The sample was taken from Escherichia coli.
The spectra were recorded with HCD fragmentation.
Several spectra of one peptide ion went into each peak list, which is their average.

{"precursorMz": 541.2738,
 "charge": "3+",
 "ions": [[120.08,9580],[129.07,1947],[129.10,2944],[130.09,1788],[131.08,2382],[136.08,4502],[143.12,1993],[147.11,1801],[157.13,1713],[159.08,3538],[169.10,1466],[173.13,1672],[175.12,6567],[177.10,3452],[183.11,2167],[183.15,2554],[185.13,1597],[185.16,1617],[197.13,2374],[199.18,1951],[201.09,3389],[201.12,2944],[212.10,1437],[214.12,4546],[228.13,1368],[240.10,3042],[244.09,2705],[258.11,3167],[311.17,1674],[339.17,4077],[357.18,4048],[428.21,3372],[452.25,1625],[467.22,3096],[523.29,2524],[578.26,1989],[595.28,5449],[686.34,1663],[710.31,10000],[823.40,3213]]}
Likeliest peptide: EQVITDILDQYER
Conf.: 0.99
Modified residues: none; Chemical formula: C70H112N18O26; Taxon: Escherichia coli; Residues whose order the peaks leave open: E1-Q2, I4-D6, Y11-E12
Annotation:
710.31: y5
175.12: y1
595.28: y4
136.08: imm Y
339.17: b3-H2O
357.18: b3
823.40: y6
258.11: b2
467.22: y3
240.10: b2-H2O
244.09: int DQ
578.26: y4-NH3
686.34: b6
452.25: b4-H2O
228.13: int QV